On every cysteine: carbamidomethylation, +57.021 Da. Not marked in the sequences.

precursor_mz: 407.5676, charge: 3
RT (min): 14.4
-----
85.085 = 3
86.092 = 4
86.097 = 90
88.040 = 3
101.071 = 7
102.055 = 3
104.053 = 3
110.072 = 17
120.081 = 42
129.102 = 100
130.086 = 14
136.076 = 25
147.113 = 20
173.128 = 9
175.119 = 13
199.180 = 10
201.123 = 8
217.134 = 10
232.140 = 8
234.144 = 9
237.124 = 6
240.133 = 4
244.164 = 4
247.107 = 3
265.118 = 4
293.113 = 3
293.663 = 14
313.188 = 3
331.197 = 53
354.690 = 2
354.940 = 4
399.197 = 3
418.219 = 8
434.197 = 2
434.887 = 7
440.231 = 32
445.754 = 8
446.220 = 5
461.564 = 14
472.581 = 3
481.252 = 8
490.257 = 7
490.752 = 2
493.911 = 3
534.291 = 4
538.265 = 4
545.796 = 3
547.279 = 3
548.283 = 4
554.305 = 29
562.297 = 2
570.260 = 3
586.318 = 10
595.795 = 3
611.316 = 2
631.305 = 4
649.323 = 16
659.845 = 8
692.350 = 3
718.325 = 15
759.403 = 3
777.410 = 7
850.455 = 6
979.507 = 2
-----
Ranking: {"LKEYLKDPSK": "possible", "IKEYLKDPSK": "possible", "IKEYIKDPSK": "unlikely"}
Measured neutral mass: 1219.681 Da
Interpreted peaks (first sequence):
86.10 immonium L/I
88.04 immonium D
102.06 immonium E
129.10 y1-H2O+
130.09 y1-NH3+
136.08 immonium Y
147.11 y1+
234.14 y2+
313.19 y3-H2O+
331.20 y3+
445.75 b7++
446.22 y4+
481.25 y8-H2O++
490.26 y8++
534.29 b4+
545.80 y9-NH3++
554.31 y9++
979.51 y8+

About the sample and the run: Enzyme used for proteolysis: trypsin. Note that the instrument was Q Exactive Plus.